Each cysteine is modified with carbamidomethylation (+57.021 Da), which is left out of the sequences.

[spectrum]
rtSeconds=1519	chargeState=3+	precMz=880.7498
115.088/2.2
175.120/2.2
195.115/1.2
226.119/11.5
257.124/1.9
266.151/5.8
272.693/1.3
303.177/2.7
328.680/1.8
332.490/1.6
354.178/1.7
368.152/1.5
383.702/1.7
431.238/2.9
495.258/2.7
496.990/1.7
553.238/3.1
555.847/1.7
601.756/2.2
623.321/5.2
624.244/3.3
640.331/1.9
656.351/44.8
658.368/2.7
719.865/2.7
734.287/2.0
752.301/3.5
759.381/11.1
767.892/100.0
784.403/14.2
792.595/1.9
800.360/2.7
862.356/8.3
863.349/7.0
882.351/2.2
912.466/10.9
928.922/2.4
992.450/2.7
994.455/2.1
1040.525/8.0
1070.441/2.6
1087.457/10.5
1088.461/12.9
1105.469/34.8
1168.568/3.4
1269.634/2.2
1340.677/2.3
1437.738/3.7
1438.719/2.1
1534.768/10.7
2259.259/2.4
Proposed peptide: ENGHGEQQPQPPATQQQQPQQQR isolated at M+1 [high]
Elemental formula: C107H167N39O40; Monoisotopic mass: 2638.2233 Da; Matched intensity: 89%; Bond coverage: 14 of 22; Source protein: Heterogeneous nuclear ribonucleoprotein U (HNRNPU, Q00839); Organism: Homo sapiens; Measured neutral mass: 2639.228 Da (M+1 peak)
Peak assignments:
ion	m/z
y1+	175.120
internal PP	195.115
internal QP	226.119
internal QQ	257.124
internal PPA	266.151
y2+	303.177
y5++	328.680
internal QQP	354.178
y3+	431.238
internal PPATQ	495.258
b10++	553.238
b11++	601.756
internal PPATQQ	623.321
b6+	624.244
y5+	656.351
b7-H2O+	734.287
b7+	752.301
y13-NH3++	759.381
y13++	767.892
y6+	784.403
b15++	800.360
b8-H2O+	862.356
y7+	912.466
b18++	992.450
y8+	1040.525
b10-H2O+	1087.457
b10-H2O+ iso1	1088.461
b10+	1105.469
y9+	1168.568
y10+	1269.634
y11+	1340.677
y12+	1437.738
y13+	1534.768

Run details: Sample source (organism): Homo sapiens. The experiment used HCD for fragmentation.